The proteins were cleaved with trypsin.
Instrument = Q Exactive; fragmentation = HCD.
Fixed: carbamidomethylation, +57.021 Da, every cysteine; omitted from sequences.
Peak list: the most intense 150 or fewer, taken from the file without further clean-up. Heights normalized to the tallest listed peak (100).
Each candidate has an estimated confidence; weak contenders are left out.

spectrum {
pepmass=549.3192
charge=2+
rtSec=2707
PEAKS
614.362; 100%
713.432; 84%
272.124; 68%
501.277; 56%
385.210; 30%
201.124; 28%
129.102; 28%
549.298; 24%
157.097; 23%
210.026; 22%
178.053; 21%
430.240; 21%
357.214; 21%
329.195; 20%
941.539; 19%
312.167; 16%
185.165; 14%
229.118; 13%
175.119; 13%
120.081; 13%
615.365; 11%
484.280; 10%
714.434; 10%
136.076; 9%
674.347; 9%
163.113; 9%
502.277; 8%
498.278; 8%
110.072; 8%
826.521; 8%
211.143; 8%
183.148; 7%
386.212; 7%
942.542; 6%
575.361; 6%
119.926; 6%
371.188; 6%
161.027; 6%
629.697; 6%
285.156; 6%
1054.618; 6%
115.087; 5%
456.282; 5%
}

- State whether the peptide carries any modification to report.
  None to report.

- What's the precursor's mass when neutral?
  1096.624 Da, the result of (m/z minus 1.00728) times 2.

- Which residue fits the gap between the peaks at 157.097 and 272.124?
  The step is 115.027; aspartate (D) has residue mass 115.027 and matches it.

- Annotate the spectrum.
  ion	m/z
y6	614.362
y7	713.432
b3	272.124
y5	501.277
b4	385.210
int DI-CO	201.124
a2	129.102
b2	157.097
y4	430.240
y7++	357.214
y3	329.195
y9	941.539
y3-NH3	312.167
int DI	229.118
y1	175.119
y6 isotope	615.365
b5	484.280
y7 isotope	714.434
y5 isotope	502.277
y8	826.521
b4 isotope	386.212
y9 isotope	942.542
a5	456.282

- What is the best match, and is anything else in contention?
  GVDIVIATPGR, 0.99